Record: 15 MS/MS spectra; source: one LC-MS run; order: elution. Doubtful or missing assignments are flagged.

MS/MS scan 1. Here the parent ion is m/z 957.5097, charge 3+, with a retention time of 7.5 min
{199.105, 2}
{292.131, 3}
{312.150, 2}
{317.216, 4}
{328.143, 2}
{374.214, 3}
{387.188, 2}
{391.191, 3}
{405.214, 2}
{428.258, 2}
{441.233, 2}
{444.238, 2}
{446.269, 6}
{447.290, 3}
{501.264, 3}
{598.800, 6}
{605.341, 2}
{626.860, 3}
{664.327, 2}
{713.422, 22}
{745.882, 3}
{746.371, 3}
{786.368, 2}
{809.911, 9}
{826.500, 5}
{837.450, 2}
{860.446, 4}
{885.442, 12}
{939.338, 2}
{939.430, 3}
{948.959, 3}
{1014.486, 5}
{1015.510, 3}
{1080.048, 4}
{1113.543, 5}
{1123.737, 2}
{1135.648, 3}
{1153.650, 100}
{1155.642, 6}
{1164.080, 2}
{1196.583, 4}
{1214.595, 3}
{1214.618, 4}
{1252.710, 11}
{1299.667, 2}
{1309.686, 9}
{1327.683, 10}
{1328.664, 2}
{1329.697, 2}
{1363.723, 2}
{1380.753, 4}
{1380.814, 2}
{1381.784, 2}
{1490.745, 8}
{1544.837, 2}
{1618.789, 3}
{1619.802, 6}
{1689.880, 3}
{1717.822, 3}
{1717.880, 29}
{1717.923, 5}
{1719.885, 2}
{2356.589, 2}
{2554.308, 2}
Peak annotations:
- y3 +LGK, 317.216
- y7, 713.422
- y8 +L, 826.500
- y11 +PET, 1153.650
- y12 +V, 1252.710
- y12++, 626.860
- y13 +Q, 1380.753
- b8, 786.368
- b9 +V, 885.442
- b10 +E, 1014.486
- b11 +V, 1113.543
- b12 +T, 1214.595
- b13 +L, 1327.683
- b14 +Y, 1490.745
- b14++, 745.882
- b15 +Q, 1618.789
- b15++, 809.911
- b16 +V, 1717.880
- b24, 2554.308
- y11-H2O, 1135.648
- y13-NH3, 1363.723
- b12-H2O, 1196.583
- b12-H2O++, 598.800
- b13-H2O, 1309.686
- a16, 1689.880
- internal-YQ, 292.131
- internal-AESV, 387.188
- internal-LYQ, 405.214
- internal-PETL, 441.233
- b15 13C, 1619.802
Proposed peptides: {"RGAESVEGVEVTLYQVPETLPAEVLGK": "90%"}

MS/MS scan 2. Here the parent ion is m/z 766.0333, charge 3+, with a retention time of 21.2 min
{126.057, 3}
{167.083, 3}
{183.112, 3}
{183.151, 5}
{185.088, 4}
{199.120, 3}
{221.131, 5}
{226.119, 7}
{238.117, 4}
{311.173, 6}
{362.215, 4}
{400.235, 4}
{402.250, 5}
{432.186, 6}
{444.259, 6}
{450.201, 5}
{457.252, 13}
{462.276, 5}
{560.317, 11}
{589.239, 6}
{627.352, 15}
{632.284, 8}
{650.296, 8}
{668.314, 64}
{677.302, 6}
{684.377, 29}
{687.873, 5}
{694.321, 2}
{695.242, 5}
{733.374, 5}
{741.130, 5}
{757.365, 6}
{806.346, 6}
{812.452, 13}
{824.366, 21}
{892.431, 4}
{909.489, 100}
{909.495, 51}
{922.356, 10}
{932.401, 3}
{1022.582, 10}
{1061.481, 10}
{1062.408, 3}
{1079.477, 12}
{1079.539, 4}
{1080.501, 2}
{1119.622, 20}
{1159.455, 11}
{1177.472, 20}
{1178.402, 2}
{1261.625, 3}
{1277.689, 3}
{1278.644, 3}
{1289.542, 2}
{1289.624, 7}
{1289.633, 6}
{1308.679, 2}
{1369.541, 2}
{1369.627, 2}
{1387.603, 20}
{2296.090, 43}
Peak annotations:
- y4, 400.235
- y5 +G, 457.252
- y7 +GI, 627.352
- y8 +G, 684.377
- y9 +Q, 812.452
- y10 +P, 909.489
- y11 +L, 1022.582
- y12 +P, 1119.622
- y12++, 560.317
- y14 +SA, 1277.689
- y15++ +P, 687.873
- b8, 922.356
- b11 +PSA, 1177.472
- b11++, 589.239
- b13 +PL, 1387.603
- b22++, 1061.481
- b8-H3PO4, 824.366
- b11-H3PO4, 1079.477
- b11-H2O, 1159.455
- b13-H3PO4, 1289.624
- parent-H3PO4+++, 733.374
- parent, 2296.090
- internal-PQ, 226.119
Proposed peptides: {"FS(ph)PHTNSAPSAPLPQGGIGGPAR": "65%", "FSPHTNS(ph)APSAPLPQGGIGGPAR": "20%", "FSPHT(ph)NSAPSAPLPQGGIGGPAR": "15%"}
The site of the modification is ambiguous.

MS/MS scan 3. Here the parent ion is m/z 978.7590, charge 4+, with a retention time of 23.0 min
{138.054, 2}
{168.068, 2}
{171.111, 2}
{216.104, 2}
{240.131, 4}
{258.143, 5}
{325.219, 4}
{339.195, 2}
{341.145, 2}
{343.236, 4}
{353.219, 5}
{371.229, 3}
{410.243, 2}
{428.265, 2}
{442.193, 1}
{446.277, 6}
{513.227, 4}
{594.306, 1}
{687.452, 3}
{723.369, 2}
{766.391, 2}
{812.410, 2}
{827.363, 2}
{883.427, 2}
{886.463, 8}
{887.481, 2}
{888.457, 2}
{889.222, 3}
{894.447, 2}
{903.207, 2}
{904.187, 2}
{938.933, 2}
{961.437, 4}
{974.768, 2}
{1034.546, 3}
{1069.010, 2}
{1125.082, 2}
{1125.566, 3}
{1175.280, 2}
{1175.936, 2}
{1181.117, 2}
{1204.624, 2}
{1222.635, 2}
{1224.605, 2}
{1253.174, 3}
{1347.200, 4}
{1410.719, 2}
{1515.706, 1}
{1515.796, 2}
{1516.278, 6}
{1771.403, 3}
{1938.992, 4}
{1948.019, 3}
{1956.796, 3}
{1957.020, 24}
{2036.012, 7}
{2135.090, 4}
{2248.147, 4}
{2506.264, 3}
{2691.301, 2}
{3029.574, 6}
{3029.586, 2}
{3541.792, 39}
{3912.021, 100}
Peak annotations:
- y6, 687.452
- y18, 2036.012
- y19 +V, 2135.090
- y20 +L, 2248.147
- y21++ +I, 1181.117
- y23++ +GS, 1253.174
- y27, 3029.574
- y32, 3541.792
- y32++, 1771.403
- b2 +VA, 171.111
- b3 +S, 258.143
- b4 +L, 371.229
- b8, 812.410
- b3-H2O, 240.131
- b4-H2O, 353.219
- b12-NH3, 1204.624
- a4, 343.236
- parent, 3912.021
- internal-PEN, 341.145
- internal-APLQ, 410.243
- internal-PENT, 442.193
- internal-PENTA, 513.227
Proposed peptides: {"VASLPENTAPLQWGSILVFDNEVREGEGTDSKLIAR": "90%"}

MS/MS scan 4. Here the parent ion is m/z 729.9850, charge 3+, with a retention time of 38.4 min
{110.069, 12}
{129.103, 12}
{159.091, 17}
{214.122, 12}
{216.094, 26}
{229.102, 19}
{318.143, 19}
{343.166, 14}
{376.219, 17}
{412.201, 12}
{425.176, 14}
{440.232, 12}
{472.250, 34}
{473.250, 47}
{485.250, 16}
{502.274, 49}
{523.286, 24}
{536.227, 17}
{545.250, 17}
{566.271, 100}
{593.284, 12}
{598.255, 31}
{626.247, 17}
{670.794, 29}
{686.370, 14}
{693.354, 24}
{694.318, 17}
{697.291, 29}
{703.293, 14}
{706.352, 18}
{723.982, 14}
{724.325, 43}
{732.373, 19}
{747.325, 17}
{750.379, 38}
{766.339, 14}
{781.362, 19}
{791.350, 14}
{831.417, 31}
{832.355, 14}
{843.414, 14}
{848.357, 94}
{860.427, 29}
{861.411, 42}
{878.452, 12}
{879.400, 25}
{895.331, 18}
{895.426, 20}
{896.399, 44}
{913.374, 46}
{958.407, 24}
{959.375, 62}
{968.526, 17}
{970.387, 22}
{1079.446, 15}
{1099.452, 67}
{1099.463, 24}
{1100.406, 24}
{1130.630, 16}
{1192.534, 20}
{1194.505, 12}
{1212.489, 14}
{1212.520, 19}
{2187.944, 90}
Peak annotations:
- y3 +TQK, 376.219
- y4 +F, 523.286
- y7 +GTS(ph), 848.357
- y9++ +LQ, 545.250
- b2 +TN, 216.094
- b6, 626.247
- b7 +A, 697.291
- b9 +SE, 913.374
- b10 +W, 1099.452
- b11 +L, 1212.520
- b12++ +Q, 670.794
- y1-H2O, 129.103
- y6-H3PO4, 693.354
- y7-H3PO4, 750.379
- y8-H3PO4, 878.452
- y8-H2O, 958.407
- y8-NH3, 959.375
- b11-H2O, 1194.505
- b11-NH3++, 598.255
- parent-H2O+++, 723.982
- internal-HASE, 425.176
- internal-WLQG, 485.250
- H immonium, 110.069
- W immonium, 159.091
Proposed peptides: {"TNSDAHASEWLQGTS(ph)FTQK": "70%", "TNSDAHASEWLQGT(ph)SFTQK": "25%"}
The site of the modification is ambiguous.

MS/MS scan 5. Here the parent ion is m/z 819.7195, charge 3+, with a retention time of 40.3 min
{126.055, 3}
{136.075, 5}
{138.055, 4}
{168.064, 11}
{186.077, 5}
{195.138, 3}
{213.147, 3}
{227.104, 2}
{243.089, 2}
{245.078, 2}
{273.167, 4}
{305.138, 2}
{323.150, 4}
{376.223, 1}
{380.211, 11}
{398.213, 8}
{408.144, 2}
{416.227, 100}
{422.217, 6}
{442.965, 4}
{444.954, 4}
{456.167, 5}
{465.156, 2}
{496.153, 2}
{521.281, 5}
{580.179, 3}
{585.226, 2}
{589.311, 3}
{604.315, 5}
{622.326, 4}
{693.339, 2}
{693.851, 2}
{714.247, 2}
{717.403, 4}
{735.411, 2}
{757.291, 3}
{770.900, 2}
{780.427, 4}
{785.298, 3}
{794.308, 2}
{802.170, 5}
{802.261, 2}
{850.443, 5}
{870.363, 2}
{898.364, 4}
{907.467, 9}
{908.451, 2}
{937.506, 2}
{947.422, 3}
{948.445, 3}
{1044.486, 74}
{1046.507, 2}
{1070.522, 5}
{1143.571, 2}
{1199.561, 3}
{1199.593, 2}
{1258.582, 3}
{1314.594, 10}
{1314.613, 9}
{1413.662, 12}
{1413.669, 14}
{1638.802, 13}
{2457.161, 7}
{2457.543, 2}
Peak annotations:
- y5, 589.311
- y8 +END, 947.422
- y9 +P, 1044.486
- y10 +V, 1143.571
- y11 +D, 1258.582
- b3 +NAH, 323.150
- b4 +V, 422.217
- b5 +V, 521.281
- b6 +T, 622.326
- b7 +I, 735.411
- b8 +D, 850.443
- b9 +G, 907.467
- b10 +Y, 1070.522
- b11 +E, 1199.561
- b12 +D, 1314.594
- b13 +V, 1413.662
- b3-H2O, 305.138
- b6-H2O, 604.315
- b7-H2O, 717.403
- Y immonium, 136.075
Proposed peptides: {"NAHVVTIDGYEDVPENDEEALK": "99%"}

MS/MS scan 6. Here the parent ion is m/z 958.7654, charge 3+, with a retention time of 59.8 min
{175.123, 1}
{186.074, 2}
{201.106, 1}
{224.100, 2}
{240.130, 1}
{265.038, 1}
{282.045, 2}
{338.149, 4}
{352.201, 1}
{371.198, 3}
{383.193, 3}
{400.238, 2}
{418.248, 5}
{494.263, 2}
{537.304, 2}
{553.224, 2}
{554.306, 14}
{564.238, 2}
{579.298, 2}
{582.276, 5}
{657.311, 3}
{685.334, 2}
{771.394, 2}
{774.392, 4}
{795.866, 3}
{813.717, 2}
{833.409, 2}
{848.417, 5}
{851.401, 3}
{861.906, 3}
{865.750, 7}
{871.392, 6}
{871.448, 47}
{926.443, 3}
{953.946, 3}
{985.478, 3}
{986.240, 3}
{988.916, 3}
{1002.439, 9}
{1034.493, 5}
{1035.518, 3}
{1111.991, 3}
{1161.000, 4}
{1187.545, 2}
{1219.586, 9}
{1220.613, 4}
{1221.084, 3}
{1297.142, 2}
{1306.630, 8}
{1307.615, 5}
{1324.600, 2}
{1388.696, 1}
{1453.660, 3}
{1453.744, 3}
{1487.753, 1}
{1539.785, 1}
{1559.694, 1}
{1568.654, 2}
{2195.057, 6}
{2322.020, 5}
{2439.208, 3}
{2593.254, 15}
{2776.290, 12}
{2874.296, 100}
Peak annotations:
- y5, 554.306
- y7 +GY, 774.392
- y8 +P, 871.448
- y9 +Y, 1034.493
- y11 +GQ, 1219.586
- y12 +S, 1306.630
- y13 +F, 1453.660
- y14++ +H, 795.866
- y19, 2195.057
- y21 +PF, 2439.208
- y23 +PG, 2593.254
- y23++, 1297.142
- b3 +GGS(ph), 282.045
- b14, 1568.654
- b18++, 1002.439
- b21++ +PGY, 1161.000
- y15-NH3++, 851.401
- b5-H3PO4, 338.149
- b7-H3PO4, 582.276
- b21-H3PO4++, 1111.991
- parent, 2874.296
Proposed peptides: {"GGS(ph)PGPFPEHLQHFSGQYPGYPGPQR": "90%"}

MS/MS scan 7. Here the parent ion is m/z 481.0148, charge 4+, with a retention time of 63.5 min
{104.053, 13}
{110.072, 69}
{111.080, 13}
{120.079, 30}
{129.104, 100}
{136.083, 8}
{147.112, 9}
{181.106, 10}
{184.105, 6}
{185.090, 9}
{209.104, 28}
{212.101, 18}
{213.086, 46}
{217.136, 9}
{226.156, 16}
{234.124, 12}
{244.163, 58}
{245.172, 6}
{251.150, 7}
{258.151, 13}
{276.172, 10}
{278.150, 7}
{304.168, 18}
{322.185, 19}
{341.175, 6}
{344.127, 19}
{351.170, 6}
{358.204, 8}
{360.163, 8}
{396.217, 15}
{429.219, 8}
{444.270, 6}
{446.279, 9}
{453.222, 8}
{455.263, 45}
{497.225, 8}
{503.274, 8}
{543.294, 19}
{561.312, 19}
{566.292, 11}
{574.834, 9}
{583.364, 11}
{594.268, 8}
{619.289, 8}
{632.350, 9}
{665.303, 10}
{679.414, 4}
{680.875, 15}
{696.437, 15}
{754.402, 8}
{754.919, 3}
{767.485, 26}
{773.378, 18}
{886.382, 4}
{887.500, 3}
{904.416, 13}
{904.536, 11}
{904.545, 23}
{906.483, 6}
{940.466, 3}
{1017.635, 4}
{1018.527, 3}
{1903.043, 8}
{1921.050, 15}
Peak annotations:
- y1 +K, 147.112
- y2 +P, 244.163
- y3 +N, 358.204
- y4 +P, 455.263
- y5 +K, 583.364
- y6 +L, 696.437
- y7 +A, 767.485
- y8 +H, 904.536
- y9 +I, 1017.635
- y10++ +M, 574.834
- y11++ +D, 632.350
- y12++ +P, 680.875
- y13++ +F, 754.402
- y13+++, 503.274
- b5, 561.312
- b7 +PD, 773.378
- b8 +M, 904.416
- y1-H2O, 129.104
- y2-H2O, 226.156
- y3-NH3, 341.175
- y6-NH3, 679.414
- y8-NH3, 887.500
- b4-H2O, 396.217
- b5-H2O, 543.294
- internal-PD-CO, 185.090
- internal-HA, 209.104
- internal-PN, 212.101
- internal-PD, 213.086
- internal-IH, 251.150
- internal-KF, 276.172
- internal-IHA, 322.185
- internal-PDM, 344.127
- internal-GIKF, 446.279
- internal-PDMIH, 594.268
- internal-PDMIHA, 665.303
- M immonium, 104.053
- H immonium, 110.072
- F immonium, 120.079
Proposed peptides: {"DGIKFPDMIHALKPNPK": "99%"}

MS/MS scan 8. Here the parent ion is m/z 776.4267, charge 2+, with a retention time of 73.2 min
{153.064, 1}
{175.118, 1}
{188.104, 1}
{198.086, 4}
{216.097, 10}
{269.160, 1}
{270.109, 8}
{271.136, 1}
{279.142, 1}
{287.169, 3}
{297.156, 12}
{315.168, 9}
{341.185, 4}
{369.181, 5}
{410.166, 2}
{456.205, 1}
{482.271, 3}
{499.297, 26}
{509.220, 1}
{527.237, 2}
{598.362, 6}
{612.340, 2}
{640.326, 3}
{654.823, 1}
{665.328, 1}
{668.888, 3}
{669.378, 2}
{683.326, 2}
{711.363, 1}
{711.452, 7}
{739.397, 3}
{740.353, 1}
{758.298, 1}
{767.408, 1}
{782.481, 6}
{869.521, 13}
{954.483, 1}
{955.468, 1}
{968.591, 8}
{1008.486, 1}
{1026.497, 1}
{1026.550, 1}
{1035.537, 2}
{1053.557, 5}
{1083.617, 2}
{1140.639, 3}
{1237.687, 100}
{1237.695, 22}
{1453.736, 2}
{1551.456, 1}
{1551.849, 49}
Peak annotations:
- y1 +R, 175.118
- y5, 499.297
- y6 +V, 598.362
- y7 +L, 711.452
- y8 +A, 782.481
- y9 +S, 869.521
- y10 +V, 968.591
- y11 +D, 1083.617
- y12 +G, 1140.639
- y13 +P, 1237.687
- y14++ +V, 668.888
- b2 +NT, 216.097
- b3 +V, 315.168
- b7, 683.326
- b10 +SAL, 954.483
- b11 +V, 1053.557
- y5-NH3, 482.271
- b2-H2O, 198.086
- b3-H2O, 297.156
- b7-H2O, 665.328
- b11-H2O, 1035.537
- a2, 188.104
- a3, 287.169
- parent-H2O++, 767.408
- parent, 1551.849
- internal-PGD, 270.109
- internal-PGDVS, 456.205
Proposed peptides: {"NTVPGDVSALVPGGIR": "99%"}

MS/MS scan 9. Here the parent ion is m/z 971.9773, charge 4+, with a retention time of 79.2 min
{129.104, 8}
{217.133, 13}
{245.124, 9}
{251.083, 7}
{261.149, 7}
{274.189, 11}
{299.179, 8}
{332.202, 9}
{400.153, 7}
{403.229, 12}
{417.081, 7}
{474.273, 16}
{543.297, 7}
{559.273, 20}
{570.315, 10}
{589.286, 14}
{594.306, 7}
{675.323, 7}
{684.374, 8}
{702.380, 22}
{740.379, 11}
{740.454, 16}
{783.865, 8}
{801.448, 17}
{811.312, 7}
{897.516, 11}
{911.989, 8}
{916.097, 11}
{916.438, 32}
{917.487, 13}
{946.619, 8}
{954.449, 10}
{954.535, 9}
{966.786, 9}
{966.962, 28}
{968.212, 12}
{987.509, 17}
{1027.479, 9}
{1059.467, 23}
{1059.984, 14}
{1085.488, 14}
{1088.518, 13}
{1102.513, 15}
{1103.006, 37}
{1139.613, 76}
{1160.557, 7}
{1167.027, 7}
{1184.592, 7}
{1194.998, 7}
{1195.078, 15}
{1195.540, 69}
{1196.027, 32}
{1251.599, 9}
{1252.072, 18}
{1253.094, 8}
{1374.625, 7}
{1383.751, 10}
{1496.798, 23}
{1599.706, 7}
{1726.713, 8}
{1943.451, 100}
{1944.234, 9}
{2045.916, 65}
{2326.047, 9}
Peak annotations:
- y2 +VR, 274.189
- y3 +E, 403.229
- y4 +A, 474.273
- y5 +D, 589.286
- y6 +I, 702.380
- y7 +V, 801.448
- y9 +AD, 987.509
- y19, 2045.916
- y21++ +SA, 1102.513
- y24++ +LGQ, 1251.599
- y26+++ +PF, 916.097
- b7, 740.454
- b13, 1139.613
- b13++, 570.315
- b15 +PF, 1383.751
- b16 +L, 1496.798
- b30+++, 966.786
- y6-H2O, 684.374
- b20-NH3++, 911.989
- y26+++ 13C, 916.438
- y21++ 13C, 1103.006
Proposed peptides: {"KIGQLSLGGGGGNPFLGQSAGQQSDHSM(ox)ATADVIDAEVR": "90%"}

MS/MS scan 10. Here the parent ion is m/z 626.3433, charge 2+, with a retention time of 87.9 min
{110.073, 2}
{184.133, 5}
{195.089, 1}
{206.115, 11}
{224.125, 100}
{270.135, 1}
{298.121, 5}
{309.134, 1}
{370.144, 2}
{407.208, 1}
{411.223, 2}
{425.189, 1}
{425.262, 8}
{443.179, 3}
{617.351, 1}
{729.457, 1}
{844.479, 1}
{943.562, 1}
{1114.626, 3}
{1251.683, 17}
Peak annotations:
- y6, 729.457
- y7 +D, 844.479
- y8 +V, 943.562
- y10 +GN, 1114.626
- b2 +HG, 195.089
- b3 +N, 309.134
- parent-H2O++, 617.351
- parent, 1251.683
- H immonium, 110.073
Proposed peptides: {"HGNVDIAELRK": "90%"}

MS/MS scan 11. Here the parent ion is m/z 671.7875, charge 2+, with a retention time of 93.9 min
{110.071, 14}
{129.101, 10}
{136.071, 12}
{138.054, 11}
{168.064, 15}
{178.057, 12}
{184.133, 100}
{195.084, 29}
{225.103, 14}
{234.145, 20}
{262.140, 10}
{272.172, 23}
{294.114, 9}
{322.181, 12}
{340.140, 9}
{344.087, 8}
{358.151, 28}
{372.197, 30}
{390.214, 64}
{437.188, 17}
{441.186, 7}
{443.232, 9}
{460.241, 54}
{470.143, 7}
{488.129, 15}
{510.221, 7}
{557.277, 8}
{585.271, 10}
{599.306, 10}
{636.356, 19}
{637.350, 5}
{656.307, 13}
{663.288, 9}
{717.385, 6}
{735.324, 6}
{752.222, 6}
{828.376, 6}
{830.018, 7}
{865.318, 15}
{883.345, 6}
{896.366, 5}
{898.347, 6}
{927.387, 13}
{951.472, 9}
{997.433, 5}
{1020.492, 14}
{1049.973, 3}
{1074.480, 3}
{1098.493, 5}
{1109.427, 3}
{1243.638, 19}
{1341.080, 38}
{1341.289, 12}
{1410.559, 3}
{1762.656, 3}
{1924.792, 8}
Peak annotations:
- y2 +SK, 234.145
- y4 +PE, 460.241
- y7 +GSI, 717.385
- y9 +FS, 951.472
- b8, 883.345
- b10 +PE, 1109.427
- y1-H2O, 129.101
- y10-H3PO4, 1020.492
- b3-H3PO4, 294.114
- b4-H3PO4, 441.186
- b8-H2O, 865.318
- b11-H3PO4, 1098.493
- H immonium, 110.071
Proposed peptides: {"SHS(ph)FSGSIPESK": "95%"}

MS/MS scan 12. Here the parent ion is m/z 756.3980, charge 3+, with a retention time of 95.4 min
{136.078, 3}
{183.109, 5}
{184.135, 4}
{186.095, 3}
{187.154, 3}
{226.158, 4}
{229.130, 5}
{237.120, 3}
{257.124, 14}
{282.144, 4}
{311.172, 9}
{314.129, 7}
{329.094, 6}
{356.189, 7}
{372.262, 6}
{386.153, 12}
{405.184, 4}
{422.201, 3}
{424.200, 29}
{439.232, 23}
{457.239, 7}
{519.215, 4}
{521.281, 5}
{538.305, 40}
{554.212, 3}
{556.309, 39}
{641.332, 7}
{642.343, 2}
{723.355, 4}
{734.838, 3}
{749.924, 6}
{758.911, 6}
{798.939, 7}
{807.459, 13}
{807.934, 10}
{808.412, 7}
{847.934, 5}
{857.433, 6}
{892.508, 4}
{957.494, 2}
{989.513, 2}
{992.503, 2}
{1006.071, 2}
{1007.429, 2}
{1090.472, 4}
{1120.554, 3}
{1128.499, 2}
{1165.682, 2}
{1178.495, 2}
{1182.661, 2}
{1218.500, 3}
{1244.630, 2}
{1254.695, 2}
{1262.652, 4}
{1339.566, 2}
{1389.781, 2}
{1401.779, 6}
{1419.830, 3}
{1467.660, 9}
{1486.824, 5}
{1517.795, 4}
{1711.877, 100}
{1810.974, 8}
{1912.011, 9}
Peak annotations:
- y3 +PKK, 372.262
- y6 +PSS(ph), 723.355
- y12, 1262.652
- y15 +PSA, 1517.795
- y17 +PP, 1711.877
- y18 +V, 1810.974
- y19 +T, 1912.011
- b3 +AGQ, 257.124
- b4 +V, 356.189
- b5 +T, 457.239
- b6 +V, 556.309
- y12-H2O, 1244.630
- y17-H3PO4++, 807.459
- y17-NH3++, 847.934
- b5-H2O, 439.232
- b6-H2O, 538.305
- a3, 229.130
- internal-PPS, 282.144
- internal-APAA, 311.172
Proposed peptides: {"AGQVTVPPPSAPAAATKPSS(ph)PKK": "70%", "AGQVTVPPPSAPAAATKPS(ph)SPKK": "15%"}
The site of the modification is ambiguous.

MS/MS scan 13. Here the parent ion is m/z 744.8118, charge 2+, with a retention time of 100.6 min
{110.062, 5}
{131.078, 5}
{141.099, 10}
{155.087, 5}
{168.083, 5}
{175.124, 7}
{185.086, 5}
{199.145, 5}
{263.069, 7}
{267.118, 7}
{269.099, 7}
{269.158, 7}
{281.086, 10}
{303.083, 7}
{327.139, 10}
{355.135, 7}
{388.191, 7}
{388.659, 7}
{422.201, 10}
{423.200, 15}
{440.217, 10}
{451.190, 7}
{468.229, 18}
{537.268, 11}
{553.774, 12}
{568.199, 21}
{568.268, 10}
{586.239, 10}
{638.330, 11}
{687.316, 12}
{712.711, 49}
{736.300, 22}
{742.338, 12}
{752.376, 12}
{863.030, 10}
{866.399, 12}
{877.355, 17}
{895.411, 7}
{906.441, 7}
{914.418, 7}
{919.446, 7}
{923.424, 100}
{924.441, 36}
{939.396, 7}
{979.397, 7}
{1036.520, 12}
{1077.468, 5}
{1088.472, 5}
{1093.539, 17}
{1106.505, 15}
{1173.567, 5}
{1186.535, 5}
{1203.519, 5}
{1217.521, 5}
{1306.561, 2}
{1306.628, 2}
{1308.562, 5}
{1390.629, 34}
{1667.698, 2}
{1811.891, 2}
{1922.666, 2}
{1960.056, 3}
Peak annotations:
- y5, 537.268
- y6 +T, 638.330
- y7 +N, 752.376
- y8 +N, 866.399
- y9 +G, 923.424
- y10 +I, 1036.520
- y11 +G, 1093.539
- b4-H3PO4, 355.135
- b5-H3PO4, 468.229
- parent-NH3++, 736.300
Proposed peptides: {"NS(ph)NGIGNNTSGAFR": "99%"}

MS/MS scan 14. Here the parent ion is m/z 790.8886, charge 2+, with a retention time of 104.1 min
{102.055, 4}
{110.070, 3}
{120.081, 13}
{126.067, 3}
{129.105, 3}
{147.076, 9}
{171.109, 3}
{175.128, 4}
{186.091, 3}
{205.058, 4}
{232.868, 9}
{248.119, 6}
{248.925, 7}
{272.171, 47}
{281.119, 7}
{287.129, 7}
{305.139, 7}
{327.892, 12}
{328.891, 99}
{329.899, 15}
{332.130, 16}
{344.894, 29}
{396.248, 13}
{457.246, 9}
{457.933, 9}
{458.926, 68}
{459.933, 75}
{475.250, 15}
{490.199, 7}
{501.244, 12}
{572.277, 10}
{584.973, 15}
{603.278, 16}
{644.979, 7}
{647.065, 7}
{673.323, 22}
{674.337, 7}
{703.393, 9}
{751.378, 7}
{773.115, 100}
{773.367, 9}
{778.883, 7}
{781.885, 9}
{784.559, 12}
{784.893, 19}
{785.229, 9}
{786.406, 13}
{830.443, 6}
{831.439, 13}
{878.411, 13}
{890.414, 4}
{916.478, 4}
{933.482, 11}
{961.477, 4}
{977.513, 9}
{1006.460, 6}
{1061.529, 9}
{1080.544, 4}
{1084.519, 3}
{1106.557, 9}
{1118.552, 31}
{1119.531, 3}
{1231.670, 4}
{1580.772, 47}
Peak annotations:
- y2 +PR, 272.171
- y5 +GGD, 501.244
- y6 +A, 572.277
- y7 +T, 673.323
- y8 +I, 786.406
- y9 +F, 933.482
- y10 +Q, 1061.529
- y11 +G, 1118.552
- b10, 1080.544
- b3-H2O, 332.130
- b11-H2O, 1119.531
- parent-H2O++, 781.885
- parent, 1580.772
- F immonium, 120.081
Proposed peptides: {"DSFIGQFITAGGDPR": "99%"}

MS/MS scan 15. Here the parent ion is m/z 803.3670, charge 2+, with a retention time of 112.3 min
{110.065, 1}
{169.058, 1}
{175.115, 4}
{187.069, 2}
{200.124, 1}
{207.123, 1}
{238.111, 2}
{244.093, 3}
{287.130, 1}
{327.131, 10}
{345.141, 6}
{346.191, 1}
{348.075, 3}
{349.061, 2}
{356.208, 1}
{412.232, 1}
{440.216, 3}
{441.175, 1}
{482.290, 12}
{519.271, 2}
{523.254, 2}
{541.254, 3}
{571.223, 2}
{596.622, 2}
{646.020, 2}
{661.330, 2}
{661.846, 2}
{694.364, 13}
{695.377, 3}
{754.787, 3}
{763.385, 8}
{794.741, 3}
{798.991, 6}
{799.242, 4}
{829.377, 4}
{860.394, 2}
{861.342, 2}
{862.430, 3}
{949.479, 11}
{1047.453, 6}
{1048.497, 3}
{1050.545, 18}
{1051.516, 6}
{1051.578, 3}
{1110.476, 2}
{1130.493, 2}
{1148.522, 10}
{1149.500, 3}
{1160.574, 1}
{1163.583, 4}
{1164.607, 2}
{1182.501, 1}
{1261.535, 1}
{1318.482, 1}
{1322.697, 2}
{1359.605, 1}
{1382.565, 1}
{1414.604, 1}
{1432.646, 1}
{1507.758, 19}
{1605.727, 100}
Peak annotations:
- y4, 482.290
- y6 +PD, 694.364
- y9 +SVS(ph), 1047.453
- y10 +T, 1148.522
- b2 +DA, 187.069
- b3 +G, 244.093
- b4 +T, 345.141
- y7-H3PO4, 763.385
- y9-H3PO4, 949.479
- y10-H3PO4, 1050.545
- y10-H2O, 1130.493
- b2-H2O, 169.058
- b4-H2O, 327.131
- b5-H2O, 440.216
- b6-H2O, 541.254
- parent, 1605.727
Proposed peptides: {"DAGTITSVS(ph)PDHGIR": "95%"}

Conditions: Protein digestion was performed with trypsin. The instrument was TripleTOF 5600.